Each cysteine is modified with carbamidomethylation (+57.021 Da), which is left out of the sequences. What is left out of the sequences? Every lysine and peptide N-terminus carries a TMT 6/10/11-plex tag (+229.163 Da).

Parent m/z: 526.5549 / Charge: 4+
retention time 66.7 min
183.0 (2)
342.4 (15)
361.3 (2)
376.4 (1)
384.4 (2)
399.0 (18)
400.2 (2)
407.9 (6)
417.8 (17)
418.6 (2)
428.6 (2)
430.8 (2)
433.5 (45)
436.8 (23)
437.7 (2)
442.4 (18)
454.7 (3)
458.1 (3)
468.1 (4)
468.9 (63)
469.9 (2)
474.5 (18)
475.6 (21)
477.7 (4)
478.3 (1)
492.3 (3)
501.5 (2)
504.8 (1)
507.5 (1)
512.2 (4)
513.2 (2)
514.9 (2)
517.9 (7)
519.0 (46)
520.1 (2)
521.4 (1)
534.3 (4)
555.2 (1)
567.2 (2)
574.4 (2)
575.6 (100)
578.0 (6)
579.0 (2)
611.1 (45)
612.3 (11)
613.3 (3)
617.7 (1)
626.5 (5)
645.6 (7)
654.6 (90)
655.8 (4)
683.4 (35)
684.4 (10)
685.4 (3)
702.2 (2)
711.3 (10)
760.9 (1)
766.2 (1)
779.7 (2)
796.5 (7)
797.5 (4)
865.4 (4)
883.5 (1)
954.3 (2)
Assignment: DLPGALSALSDLHAHK (99%)
Calculated mass: 2102.1890 Da
Precursor mass error: +0.7 ppm
Explained intensity: 77%
Cleavages seen: 8 of 15
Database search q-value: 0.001
Measured neutral mass: 2102.190 Da
Cleavage: one end was not made by the enzyme
Ions assigned: y8(2+) at 575.6, y10(2+) at 654.6, b8-H2O(2+) at 468.9, y7(2+) at 519.0, y9(2+) at 611.1, b5 at 683.4, y10(3+) at 436.8, y6(2+) at 475.6, y11(3+) at 474.5, b7(2+) at 442.4, b6(2+) at 399.0, y5(2+) at 417.8, b5(2+) at 342.4, b5 iso1 at 684.4, y11(2+) at 711.3, b6 at 796.5, b10(2+) at 578.0, b6 iso1 at 797.5, b9(2+) at 534.3, y4(2+) at 361.3

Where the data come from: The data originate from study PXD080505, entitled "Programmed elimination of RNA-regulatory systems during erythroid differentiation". Species listed for the study: Homo sapiens and Mus musculus. The sample: material: sorted blood reticulocytes; method: TMT multiplexed, SPS-MS3 with FAIMS; fraction: BPRP fraction 03. Protein digestion was performed with trypsin. These are CID spectra. Low-resolution MS/MS; allow 0.5 m/z on fragment masses.